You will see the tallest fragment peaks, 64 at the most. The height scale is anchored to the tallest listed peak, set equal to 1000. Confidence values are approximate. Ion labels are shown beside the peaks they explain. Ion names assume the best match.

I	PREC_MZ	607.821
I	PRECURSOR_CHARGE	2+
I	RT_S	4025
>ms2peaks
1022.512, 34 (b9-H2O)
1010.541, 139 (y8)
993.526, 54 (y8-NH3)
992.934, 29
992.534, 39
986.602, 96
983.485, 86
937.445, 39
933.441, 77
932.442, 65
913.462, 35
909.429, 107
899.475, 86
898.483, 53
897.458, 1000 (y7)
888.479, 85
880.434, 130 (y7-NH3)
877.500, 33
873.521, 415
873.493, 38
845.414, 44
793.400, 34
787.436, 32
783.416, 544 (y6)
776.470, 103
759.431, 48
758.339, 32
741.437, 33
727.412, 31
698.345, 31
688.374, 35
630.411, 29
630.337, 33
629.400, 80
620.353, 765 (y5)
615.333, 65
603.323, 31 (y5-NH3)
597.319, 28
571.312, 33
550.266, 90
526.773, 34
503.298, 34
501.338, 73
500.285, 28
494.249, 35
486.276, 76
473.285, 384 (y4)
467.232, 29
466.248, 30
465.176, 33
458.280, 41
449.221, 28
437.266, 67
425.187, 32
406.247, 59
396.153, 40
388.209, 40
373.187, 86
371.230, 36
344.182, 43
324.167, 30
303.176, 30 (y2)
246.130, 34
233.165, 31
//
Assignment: GFINYFGLQR - high
Molecular formula: C58H83N15O14; Monoisotopic mass: 1213.6244 Da; Explained intensity: 51%; Backbone bonds with an ion: 6 of 9; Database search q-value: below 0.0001; Observed mass: 1213.627 Da; Order not shown by the fragments: G1-F2, G7-L8, Q9-R10

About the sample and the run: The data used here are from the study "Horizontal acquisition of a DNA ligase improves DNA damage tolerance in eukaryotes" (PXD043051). Species of origin: Adineta vaga. Experimental condition: material: whole animal soluble protein extract. Enzymatic digestion was performed using trypsin. Data acquired on timsTOF Pro.